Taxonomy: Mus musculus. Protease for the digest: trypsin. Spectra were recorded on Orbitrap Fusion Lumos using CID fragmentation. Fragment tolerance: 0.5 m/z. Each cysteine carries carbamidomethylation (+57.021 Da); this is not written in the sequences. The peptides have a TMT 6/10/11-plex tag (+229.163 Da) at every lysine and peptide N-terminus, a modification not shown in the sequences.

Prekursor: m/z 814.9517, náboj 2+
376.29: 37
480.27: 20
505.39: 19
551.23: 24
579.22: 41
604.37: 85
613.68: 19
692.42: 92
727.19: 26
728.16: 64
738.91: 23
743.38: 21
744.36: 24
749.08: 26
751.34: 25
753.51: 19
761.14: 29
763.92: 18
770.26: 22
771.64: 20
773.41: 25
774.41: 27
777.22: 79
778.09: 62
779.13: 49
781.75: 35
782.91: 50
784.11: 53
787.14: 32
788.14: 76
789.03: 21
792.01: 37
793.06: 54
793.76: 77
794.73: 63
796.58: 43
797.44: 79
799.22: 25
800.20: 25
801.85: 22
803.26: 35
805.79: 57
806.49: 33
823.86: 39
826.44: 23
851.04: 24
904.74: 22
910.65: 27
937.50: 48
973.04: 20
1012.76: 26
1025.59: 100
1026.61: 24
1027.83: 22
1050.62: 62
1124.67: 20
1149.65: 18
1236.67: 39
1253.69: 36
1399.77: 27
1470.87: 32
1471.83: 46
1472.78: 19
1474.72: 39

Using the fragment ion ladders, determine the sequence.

The precursor ion at m/z 814.9517 carries charge 2+, so its neutral mass is 1627.889 Da.

Here is the y series, read from the C-terminus and starting from water plus a proton (19.018):
y1 376.29: +357.27 = K(+229.16)
y2 505.39: +129.10 = E
y3 604.37: +98.98 = V
y5 806.49: +202.12 = possibly A + M, or D + S, or T + T
y6 937.50: +131.01 = M
y7 1050.62: +113.12 = L/I
y8 1149.65: +99.03 = V
y9 1236.67: +87.02 = S
What is left from the last y ion to MH+: 392.23 = Y with the terminal +229.16

b ladder (N-terminus first), start = proton (1.007):
b2 480.27: +479.26 = possibly H + L/I, or S + Y, after taking off the terminal +229.16
b3 579.22: +98.95 = V
b4 692.42: +113.20 = L/I
b? 1025.59: +333.17 = possibly F + W, or M(+15.99) + W
b? 1124.67: +99.08 = V
b? 1253.69: +129.02 = E
MH+ less water exceeds the last b ion by 357.20, corresponding to K(+229.16)

Result: YSVLM<gap 202.12>VEK, incomplete where a mass is shown. Any L could be I.

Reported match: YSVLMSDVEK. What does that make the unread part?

The gap of 202.12 is SD, calculated 202.059.
The whole peptide comes to 1627.890 Da, against 1627.889 measured.

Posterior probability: 0.99
Fragment matches:
| m/z | ion |
|---|---|
| 376.29 | y1 |
| 505.39 | y2 |
| 604.37 | y3 |
| 806.49 | y5 |
| 937.50 | y6 |
| 1050.62 | y7 |
| 1149.65 | y8 |
| 1236.67 | y9 |
| 480.27 | b2 |
| 579.22 | b3 |
| 692.42 | b4 |
| 1025.59 | b7 |
| 1124.67 | b8 |
| 1253.69 | b9 |
| 551.23 | a3 |
| 805.79 | prec-H2O^2+ |
| 1026.61 | b7 M+1 |